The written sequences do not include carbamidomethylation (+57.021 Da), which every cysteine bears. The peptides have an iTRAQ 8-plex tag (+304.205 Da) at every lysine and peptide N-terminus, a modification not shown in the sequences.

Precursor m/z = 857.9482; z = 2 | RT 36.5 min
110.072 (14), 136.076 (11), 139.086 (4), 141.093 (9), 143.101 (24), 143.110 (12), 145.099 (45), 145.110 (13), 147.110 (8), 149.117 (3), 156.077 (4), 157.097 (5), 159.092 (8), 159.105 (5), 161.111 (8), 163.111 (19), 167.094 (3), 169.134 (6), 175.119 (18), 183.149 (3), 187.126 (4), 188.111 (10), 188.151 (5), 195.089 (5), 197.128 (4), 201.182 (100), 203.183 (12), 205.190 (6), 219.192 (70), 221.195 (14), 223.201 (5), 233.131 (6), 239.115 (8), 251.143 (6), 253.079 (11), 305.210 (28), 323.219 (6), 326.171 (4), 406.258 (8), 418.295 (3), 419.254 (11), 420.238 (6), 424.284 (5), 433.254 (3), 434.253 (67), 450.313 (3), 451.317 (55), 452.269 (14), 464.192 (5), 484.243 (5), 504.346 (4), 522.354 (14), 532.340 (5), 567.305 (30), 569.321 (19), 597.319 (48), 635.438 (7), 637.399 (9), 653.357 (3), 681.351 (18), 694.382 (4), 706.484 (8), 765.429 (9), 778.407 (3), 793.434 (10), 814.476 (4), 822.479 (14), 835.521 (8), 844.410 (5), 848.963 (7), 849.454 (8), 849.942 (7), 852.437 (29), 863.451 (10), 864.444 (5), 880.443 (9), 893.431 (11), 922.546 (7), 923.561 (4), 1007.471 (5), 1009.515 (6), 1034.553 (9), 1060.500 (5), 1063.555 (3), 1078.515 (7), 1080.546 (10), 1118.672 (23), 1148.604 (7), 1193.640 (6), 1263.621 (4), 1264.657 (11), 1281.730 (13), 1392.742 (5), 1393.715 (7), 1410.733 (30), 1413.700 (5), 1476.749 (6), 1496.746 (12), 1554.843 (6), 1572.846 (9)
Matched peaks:
451.317  y1 +K
637.399  y2 +W
822.479  y5 +GGA
1034.553  y7 +PD
1148.604  y8 +N
1263.621  y9 +D
567.305  b2 +FD
681.351  b3 +N
778.407  b4 +P
893.431  b5 +D
1007.471  b7 +GG
1078.515  b8 +A
1060.500  b8-H2O
424.284  a1
653.357  a3
848.963  precursor-H2O^2
849.454  precursor-NH3^2
159.092  imm W
Candidate sequences:
  FDNPDGGAWK	near certain
Modified residues: only the fixed ones
Precursor error: -6.8 ppm
Source protein: Alpha-mannosidase (C7M84_000121, A0A423TXE4)
Location: 159-168
Organism: Penaeus vannamei
Measured neutral mass: 1713.882 Da
Order taken from the database: none
Probably co-isolated: EYPVSEALAK, charge 2, m/z 857.99; its peaks: y2 522.354, b2 597.319, y3 635.438, b4 793.434, y5 835.521, y6 922.546, b6 1009.515, b7 1080.546, y8 1118.672, b8 1193.640, y9 1281.730

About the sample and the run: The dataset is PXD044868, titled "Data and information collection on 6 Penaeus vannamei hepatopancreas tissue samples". Sample species: Penaeus vannamei. Recorded for this sample: material: hepatopancreas; treatment: white spot syndrome virus infection; time: 12 h post infection. Digestion protease: trypsin. The instrument used was Q Exactive HF.